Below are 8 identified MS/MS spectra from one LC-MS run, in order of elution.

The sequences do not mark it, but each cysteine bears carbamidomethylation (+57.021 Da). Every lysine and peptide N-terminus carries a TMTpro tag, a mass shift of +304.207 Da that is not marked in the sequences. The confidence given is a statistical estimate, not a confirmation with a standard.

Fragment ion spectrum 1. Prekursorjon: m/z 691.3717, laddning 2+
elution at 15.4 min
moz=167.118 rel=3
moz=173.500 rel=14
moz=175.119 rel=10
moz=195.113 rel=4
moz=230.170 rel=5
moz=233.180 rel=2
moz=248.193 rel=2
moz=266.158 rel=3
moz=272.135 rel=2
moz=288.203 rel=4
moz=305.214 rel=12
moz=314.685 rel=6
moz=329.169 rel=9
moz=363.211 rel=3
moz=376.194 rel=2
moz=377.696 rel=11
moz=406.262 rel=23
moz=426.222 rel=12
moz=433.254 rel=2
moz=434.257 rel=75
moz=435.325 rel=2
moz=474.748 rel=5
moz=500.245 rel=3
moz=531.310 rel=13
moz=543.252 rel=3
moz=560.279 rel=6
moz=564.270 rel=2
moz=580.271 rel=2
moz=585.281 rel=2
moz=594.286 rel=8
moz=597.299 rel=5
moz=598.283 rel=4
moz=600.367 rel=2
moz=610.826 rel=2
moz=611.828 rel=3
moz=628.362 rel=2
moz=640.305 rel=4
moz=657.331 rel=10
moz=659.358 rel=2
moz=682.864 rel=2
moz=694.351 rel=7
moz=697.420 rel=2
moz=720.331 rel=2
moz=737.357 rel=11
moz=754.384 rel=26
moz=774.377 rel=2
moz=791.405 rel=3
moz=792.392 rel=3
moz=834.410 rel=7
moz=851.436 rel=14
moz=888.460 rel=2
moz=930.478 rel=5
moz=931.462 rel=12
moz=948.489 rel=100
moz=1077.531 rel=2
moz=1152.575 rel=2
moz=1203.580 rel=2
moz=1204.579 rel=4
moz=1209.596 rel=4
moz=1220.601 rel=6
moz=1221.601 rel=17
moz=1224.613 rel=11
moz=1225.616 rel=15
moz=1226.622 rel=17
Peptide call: EPPPPPSSNR (firm)
Modified residues: only the fixed ones
Formula: C54[13C]7H97N15[15N]2O19
Mass error: -2.4 ppm
Cleavages seen: 7 of 9
From protein: Inositol polyphosphate 5-phosphatase OCRL (Ocrl, D3ZGS3)
Position in protein: 178-187
Species: Rattus norvegicus
Neutral mass: 1380.729 Da
Peak annotations: internal PP-CO (167.12), y1 (175.12), internal PP (195.11), y2-NH3 (272.14), whole tag (305.21), y6 2+ (329.17), y3 (376.19), y7 2+ (377.70), a1 (406.26), y8 2+ (426.22), b1 (434.26), y9 2+ (474.75), b2 (531.31), y5-NH3 (543.25), y5 (560.28), internal PPPSSN (580.27), a3 (600.37), b3 (628.36), y6-NH3 (640.31), y6 (657.33), p-NH3 2+ (682.86), y7-NH3 (737.36), y7 (754.38), y8-NH3 (834.41), y8 (851.44), y9-H2O (930.48), y9-NH3 (931.46), y9 (948.49)

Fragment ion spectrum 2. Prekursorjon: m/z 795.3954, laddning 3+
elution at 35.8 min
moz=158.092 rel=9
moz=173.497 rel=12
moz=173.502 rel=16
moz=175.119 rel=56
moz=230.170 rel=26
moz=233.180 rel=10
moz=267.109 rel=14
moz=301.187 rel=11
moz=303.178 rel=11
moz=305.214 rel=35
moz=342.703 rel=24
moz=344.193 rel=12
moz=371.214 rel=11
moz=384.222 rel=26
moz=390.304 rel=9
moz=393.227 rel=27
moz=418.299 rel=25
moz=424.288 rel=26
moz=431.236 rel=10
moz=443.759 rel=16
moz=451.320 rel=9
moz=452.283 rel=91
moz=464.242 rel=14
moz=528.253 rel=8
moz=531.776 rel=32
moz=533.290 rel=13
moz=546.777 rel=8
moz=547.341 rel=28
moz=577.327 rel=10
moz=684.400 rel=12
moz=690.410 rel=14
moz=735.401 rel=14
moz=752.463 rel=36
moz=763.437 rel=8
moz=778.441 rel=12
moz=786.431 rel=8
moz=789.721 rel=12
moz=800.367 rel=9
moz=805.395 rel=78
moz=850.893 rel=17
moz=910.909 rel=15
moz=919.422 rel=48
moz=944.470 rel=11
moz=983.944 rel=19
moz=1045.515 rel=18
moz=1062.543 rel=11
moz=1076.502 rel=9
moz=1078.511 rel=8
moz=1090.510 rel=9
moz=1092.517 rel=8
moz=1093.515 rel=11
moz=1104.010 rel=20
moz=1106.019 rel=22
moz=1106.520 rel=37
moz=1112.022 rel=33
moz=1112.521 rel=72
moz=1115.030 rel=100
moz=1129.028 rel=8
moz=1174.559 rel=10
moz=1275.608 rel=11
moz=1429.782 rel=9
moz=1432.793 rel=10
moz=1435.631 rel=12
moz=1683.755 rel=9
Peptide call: LEHTFCTETRPYNQGAR (firm)
Modified residues: only the fixed ones
Formula: C96[13C]7H159N29[15N]2O32S
Mass error: -0.8 ppm
Cleavages seen: 10 of 16
Neutral mass: 2383.164 Da
Peak annotations: y1-NH3 (158.09), y1 (175.12), internal EH (267.11), y3 (303.18), whole tag (305.21), b3 2+ (342.70), b4-H2O 2+ (384.22), a1 (390.30), b4 2+ (393.23), b1 (418.30), y4 (431.24), y5-NH3 (528.25), y9 2+ (531.78), b6 2+ (546.78), b2 (547.34), b3 (684.40), p-NH3 3+ (789.72), y13 2+ (800.37), y7 (805.40), y14 2+ (850.89), y15-NH3 2+ (910.91), y15 2+ (919.42), y8-NH3 (944.47), y16 2+ (983.94), y9-NH3 (1045.52), y9 (1062.54), y10-NH3 (1174.56), y11-NH3 (1275.61), y12-NH3 (1435.63), y14-NH3 (1683.76)

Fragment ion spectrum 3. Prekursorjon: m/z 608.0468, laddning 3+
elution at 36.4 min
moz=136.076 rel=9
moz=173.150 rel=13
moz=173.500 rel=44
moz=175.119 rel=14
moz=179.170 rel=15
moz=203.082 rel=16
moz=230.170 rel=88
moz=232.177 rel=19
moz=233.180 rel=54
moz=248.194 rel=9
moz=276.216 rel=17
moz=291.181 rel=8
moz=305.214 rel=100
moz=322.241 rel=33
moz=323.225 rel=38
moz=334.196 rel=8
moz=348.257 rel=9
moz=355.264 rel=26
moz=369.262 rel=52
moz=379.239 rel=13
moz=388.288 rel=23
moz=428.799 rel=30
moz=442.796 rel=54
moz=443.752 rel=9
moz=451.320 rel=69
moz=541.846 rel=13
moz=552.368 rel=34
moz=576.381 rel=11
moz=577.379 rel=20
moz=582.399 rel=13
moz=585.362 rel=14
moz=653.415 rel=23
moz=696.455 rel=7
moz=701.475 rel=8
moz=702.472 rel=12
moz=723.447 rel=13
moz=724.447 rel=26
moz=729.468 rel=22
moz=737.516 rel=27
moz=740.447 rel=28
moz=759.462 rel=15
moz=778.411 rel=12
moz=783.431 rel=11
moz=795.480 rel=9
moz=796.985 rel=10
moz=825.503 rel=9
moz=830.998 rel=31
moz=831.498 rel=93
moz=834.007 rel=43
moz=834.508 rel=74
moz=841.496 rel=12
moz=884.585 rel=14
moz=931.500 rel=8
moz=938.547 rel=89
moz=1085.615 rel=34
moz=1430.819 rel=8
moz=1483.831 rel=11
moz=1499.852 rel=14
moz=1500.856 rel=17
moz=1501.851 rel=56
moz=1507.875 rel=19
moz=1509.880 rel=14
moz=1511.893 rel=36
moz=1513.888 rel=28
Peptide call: KFPTSTTK (firm)
Modified residues: only the fixed ones
Formula: C65[13C]21H143N13[15N]6O22
Mass error: +0.2 ppm
Cleavages seen: 7 of 7
From protein: Protein phosphatase 1 regulatory subunit 12A (Ppp1r12a, Q10728)
Position in protein: 413-420
Species: Rattus norvegicus
Neutral mass: 1821.119 Da
Peak annotations: whole tag (305.21), b1 2+ (369.26), b2 2+ (442.80), y1 (451.32), b4 2+ (541.85), y2 (552.37), b5 2+ (585.36), y3 (653.42), b1 (737.52), y4 (740.45), y5 (841.50), b2 (884.59), y6 (938.55), y7 (1085.62)

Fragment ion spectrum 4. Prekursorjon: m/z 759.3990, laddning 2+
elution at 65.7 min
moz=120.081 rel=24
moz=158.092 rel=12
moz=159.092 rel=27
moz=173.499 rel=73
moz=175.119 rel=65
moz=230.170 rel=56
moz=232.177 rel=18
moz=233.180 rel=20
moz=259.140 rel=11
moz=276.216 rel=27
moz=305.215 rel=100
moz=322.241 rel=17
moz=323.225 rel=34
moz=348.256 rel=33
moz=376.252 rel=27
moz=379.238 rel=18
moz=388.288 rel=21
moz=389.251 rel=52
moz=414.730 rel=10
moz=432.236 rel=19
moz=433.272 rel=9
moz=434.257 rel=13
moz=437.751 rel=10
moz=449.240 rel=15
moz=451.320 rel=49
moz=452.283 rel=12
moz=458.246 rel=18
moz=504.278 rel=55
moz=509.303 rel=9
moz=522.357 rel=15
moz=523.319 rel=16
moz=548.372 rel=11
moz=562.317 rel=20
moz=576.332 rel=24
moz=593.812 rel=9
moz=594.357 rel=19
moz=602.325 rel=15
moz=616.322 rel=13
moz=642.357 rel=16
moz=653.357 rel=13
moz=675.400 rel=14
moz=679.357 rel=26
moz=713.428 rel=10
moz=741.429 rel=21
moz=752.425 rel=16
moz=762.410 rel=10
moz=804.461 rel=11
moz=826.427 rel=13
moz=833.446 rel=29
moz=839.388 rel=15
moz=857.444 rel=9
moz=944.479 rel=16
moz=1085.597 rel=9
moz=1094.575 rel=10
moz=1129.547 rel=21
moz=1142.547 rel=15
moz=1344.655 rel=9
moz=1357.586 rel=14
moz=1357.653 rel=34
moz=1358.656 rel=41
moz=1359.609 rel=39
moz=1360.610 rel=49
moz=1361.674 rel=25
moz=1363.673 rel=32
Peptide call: AGYGVFDDITR (good)
Modified residues: only the fixed ones
Formula: C62[13C]7H105N15[15N]2O21
Mass error: -0.8 ppm
Cleavages seen: 7 of 10
From protein: Alsin (Als2, P0C5Y8)
Position in protein: 1155-1165
Species: Rattus norvegicus
Neutral mass: 1516.783 Da
Peak annotations: imm. F (120.08), y1-NH3 (158.09), y1 (175.12), y2-NH3 (259.14), whole tag (305.22), a1 (348.26), b1 (376.25), y3 (389.25), b2 (433.27), y4 (504.28), b4 (653.36), b5 (752.43), b8 (1129.55), y10 (1142.55)

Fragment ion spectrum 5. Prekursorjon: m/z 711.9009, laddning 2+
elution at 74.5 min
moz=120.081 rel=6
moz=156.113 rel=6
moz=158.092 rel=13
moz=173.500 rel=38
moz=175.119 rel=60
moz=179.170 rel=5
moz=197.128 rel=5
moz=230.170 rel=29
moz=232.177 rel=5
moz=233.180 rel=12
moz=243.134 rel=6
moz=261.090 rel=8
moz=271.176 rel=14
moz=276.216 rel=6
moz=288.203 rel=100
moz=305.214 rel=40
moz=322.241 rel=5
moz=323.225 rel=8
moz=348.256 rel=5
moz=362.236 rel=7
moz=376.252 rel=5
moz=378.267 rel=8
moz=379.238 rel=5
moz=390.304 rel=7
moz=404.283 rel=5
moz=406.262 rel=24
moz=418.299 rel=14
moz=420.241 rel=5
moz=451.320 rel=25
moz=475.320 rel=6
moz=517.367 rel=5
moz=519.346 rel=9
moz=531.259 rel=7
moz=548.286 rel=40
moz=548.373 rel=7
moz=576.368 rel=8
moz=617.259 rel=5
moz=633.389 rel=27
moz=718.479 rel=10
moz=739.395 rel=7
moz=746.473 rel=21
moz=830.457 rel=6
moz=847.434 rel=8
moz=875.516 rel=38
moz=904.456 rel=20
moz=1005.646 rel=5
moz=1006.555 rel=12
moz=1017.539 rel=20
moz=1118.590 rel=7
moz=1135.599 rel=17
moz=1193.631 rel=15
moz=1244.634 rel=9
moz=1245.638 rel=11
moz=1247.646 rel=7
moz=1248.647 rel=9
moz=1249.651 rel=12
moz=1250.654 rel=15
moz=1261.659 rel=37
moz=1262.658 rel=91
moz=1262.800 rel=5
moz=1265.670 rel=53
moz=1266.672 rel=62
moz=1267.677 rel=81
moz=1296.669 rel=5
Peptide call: TLGGLEMELR (firm)
Modified residues: only the fixed ones
Formula: C55[13C]7H108N14[15N]2O19S
Mass error: -0.0 ppm
Cleavages seen: 9 of 9
From protein: Hypoxia up-regulated protein 1 (Hyou1, Q63617)
Position in protein: 269-278
Species: Rattus norvegicus
Neutral mass: 1421.787 Da
Peak annotations: y1-NH3 (158.09), y1 (175.12), y2-NH3 (271.18), y2 (288.20), whole tag (305.21), a1 (378.27), b1 (406.26), b2 (519.35), y4-NH3 (531.26), y4 (548.29), a3 (548.37), b3 (576.37), b4 (633.39), a5 (718.48), b5 (746.47), y7 (847.43), b6 (875.52), y8 (904.46), b7 (1006.56), y9 (1017.54), b8 (1135.60)

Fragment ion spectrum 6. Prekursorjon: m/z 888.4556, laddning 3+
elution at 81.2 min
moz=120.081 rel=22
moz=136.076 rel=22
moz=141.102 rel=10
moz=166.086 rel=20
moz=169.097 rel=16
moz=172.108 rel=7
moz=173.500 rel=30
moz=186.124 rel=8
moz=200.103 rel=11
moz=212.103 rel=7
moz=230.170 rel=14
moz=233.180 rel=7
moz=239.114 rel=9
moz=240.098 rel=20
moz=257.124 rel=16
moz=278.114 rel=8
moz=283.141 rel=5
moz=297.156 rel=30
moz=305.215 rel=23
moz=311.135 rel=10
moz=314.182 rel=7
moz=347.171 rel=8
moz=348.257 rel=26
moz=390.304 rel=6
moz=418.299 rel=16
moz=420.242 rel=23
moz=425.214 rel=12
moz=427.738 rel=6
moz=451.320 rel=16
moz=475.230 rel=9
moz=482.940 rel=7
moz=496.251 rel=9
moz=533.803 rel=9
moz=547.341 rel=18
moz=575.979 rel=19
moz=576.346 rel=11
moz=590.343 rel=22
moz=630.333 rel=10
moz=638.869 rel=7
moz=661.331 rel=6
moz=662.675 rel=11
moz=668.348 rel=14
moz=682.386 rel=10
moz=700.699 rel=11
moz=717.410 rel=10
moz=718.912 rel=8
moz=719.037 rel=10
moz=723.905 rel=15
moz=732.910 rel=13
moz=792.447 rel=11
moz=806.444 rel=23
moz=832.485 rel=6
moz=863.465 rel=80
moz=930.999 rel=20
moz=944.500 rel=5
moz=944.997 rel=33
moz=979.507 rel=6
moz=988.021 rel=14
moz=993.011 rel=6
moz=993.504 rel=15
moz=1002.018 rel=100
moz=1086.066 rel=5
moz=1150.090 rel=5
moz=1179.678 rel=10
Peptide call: LEERPHLPSTFNYNPAQQAF (firm)
Modified residues: only the fixed ones
Formula: C115[13C]7H180N30[15N]2O35
Mass error: -0.6 ppm
Cleavages seen: 15 of 19
Neutral mass: 2662.345 Da
Peak annotations: imm. F (120.08), imm. Y (136.08), internal PA-CO (141.10), y1 (166.09), internal PA (169.10), internal AQ-CO (172.11), internal AQ (200.10), internal NP (212.10), internal QQ (257.12), internal NY (278.11), internal NPA (283.14), internal PAQ (297.16), whole tag (305.22), y3-H2O (347.17), a1 (390.30), b1 (418.30), internal PAQQ (425.21), y4-H2O (475.23), internal PAQQA (496.25), b6 2+ (533.80), b2 (547.34), b7 2+ (590.34), b8 2+ (638.87), y6 (661.33), b9 2+ (682.39), b10-H2O 2+ (723.91), b10 2+ (732.91), b11 2+ (806.44), b4 (832.49), b12 2+ (863.47), b13 2+ (945.00), b14-H2O 2+ (993.01), b14-NH3 2+ (993.50), b14 2+ (1002.02), b16 2+ (1086.07), b17 2+ (1150.09), b7 (1179.68)

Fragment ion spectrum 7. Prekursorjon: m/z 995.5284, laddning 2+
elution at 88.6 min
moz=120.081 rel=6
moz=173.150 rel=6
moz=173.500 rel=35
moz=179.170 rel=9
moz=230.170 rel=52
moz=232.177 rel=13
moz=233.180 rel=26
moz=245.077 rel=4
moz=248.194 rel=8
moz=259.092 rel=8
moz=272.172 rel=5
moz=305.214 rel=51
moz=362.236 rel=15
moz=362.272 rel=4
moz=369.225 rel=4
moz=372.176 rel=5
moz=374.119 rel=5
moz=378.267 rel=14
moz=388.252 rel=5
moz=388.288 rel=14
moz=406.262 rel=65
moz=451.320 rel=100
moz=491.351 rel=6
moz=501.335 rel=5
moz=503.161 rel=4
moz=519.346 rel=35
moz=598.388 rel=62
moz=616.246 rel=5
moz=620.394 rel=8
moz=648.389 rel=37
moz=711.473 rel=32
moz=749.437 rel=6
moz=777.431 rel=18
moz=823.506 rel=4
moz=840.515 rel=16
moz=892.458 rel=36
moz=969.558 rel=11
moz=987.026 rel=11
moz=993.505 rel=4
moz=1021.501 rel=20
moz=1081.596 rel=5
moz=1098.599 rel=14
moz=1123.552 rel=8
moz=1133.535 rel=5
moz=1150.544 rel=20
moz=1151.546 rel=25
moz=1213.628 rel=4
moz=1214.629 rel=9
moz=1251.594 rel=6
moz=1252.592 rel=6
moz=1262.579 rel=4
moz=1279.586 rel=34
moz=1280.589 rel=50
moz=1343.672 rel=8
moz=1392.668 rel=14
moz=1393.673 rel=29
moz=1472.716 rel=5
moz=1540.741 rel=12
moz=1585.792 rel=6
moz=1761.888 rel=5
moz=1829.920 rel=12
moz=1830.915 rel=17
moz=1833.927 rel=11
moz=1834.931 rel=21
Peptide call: TLEEDEEELFK (firm)
Modified residues: only the fixed ones
Formula: C76[13C]14H142N14[15N]4O31
Mass error: -0.9 ppm
Cleavages seen: 10 of 10
Neutral mass: 1989.042 Da
Peak annotations: imm. F (120.08), internal ED (245.08), internal EE (259.09), whole tag (305.21), internal LEE (372.18), internal EED (374.12), a1 (378.27), b1 (406.26), y1 (451.32), a2 (491.35), b2-H2O (501.34), internal EEDE (503.16), b2 (519.35), y2 (598.39), a3 (620.39), b3 (648.39), y3 (711.47), a4 (749.44), b4 (777.43), y4 (840.52), b5 (892.46), y5 (969.56), a6 (993.51), b6 (1021.50), y6 (1098.60), b7 (1150.54), b7 iso1 (1151.55), y7 (1213.63), a8 (1251.59), a8 iso1 (1252.59), b8 (1279.59), b8 iso1 (1280.59), b9 (1392.67)

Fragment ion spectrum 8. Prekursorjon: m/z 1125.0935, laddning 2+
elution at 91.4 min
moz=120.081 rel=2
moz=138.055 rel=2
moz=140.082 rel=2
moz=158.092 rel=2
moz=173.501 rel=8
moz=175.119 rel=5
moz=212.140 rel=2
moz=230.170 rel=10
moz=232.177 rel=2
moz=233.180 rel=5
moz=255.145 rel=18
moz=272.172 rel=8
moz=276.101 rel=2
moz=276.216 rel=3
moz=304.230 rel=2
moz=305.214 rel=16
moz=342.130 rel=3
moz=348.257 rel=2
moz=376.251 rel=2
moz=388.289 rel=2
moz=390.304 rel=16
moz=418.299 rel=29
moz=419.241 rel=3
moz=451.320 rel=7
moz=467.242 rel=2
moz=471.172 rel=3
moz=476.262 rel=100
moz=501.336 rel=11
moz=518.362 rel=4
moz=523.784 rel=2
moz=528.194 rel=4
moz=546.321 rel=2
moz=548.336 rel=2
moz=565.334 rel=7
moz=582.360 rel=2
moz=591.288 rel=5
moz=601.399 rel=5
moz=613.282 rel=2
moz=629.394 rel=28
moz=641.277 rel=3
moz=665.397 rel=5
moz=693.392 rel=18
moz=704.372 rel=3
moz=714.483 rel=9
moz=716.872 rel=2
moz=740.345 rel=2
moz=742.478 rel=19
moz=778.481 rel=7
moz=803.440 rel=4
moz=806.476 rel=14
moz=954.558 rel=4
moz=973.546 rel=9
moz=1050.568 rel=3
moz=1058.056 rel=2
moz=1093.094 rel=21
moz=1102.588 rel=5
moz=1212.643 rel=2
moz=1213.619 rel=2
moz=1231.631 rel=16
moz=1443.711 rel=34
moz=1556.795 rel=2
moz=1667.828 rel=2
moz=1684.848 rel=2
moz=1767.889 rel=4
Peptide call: LM[+15.9949]QIPDEEGIVIDGFPR (firm)
Modified residues: oxidation on M2
Formula: C94[13C]7H162N22[15N]2O31S
Mass error: -0.4 ppm
Cleavages seen: 14 of 16
From protein: Adenylate kinase 5 (Ak5, A0A8I6GL77)
Position in protein: 262-278
Species: Rattus norvegicus
Neutral mass: 2248.172 Da
Peak annotations: imm. F (120.08), y1-NH3 (158.09), y1 (175.12), y2-NH3 (255.15), y2 (272.17), internal M[+15.9949]Q (276.10), whole tag (305.21), internal PDE (342.13), a1 (390.30), b1 (418.30), y3 (419.24), internal PDEE (471.17), y4 (476.26), b2-CH4SO (501.34), internal PDEEG (528.19), b2 (565.33), y5 (591.29), b3-CH4SO (629.39), internal PDEEGI (641.28), a3 (665.40), b3 (693.39), y6 (704.37), b4-CH4SO (742.48), a4 (778.48), y7 (803.44), b4 (806.48), b6-CH4SO (954.56), y9 (973.55), p-CH4SO 2+ (1093.09), y10 (1102.59), b8-CH4SO (1212.64), y11-H2O (1213.62), y11 (1231.63), y13 (1443.71), y14 (1556.80), y15-NH3 (1667.83), y15 (1684.85), y16-CH4SO (1767.89)

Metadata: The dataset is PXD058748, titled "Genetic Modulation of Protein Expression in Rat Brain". Taxonomy: Rattus norvegicus. Experimental condition: material: whole brain. Proteolysis: trypsin. The fragmentation method was HCD, and the measurements were made on Orbitrap Fusion.